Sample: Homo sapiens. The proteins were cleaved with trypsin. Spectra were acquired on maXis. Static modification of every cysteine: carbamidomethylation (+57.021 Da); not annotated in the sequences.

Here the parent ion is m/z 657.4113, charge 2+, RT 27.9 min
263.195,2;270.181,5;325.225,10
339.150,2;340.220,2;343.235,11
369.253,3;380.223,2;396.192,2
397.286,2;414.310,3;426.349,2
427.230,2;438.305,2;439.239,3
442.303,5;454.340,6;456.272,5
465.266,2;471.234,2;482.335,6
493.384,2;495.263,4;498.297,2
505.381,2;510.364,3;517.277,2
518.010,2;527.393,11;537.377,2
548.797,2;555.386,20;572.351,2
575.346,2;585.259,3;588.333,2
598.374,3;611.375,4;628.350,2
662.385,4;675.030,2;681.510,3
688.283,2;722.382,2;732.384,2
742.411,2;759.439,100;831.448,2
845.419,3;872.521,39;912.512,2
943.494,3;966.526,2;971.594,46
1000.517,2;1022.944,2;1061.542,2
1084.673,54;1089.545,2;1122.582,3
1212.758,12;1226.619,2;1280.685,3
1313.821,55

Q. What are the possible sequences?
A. TKLVLPSLISSR (secure, 99%)

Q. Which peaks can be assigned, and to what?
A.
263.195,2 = ?;270.181,5 = ?;325.225,10 = b3-H2O
339.150,2 = ?;340.220,2 = ?;343.235,11 = b3
369.253,3 = ?;380.223,2 = y7^2+;396.192,2 = ?
397.286,2 = ?;414.310,3 = a4;426.349,2 = ?
427.230,2 = ?;438.305,2 = ?;439.239,3 = ?
442.303,5 = b4;454.340,6 = internal KLVL;456.272,5 = ?
465.266,2 = ?;471.234,2 = ?;482.335,6 = ?
493.384,2 = ?;495.263,4 = ?;498.297,2 = ?
505.381,2 = ?;510.364,3 = ?;517.277,2 = ?
518.010,2 = ?;527.393,11 = a5;537.377,2 = b5-H2O
548.797,2 = ?;555.386,20 = b5;572.351,2 = ?
575.346,2 = y5;585.259,3 = ?;588.333,2 = ?
598.374,3 = y11-NH3^2+;611.375,4 = ?;628.350,2 = ?
662.385,4 = y6;675.030,2 = ?;681.510,3 = ?
688.283,2 = ?;722.382,2 = ?;732.384,2 = ?
742.411,2 = y7-NH3;759.439,100 = y7;831.448,2 = ?
845.419,3 = ?;872.521,39 = y8;912.512,2 = ?
943.494,3 = ?;966.526,2 = ?;971.594,46 = y9
1000.517,2 = ?;1022.944,2 = ?;1061.542,2 = ?
1084.673,54 = y10;1089.545,2 = ?;1122.582,3 = ?
1212.758,12 = y11;1226.619,2 = ?;1280.685,3 = ?
1313.821,55 = precursor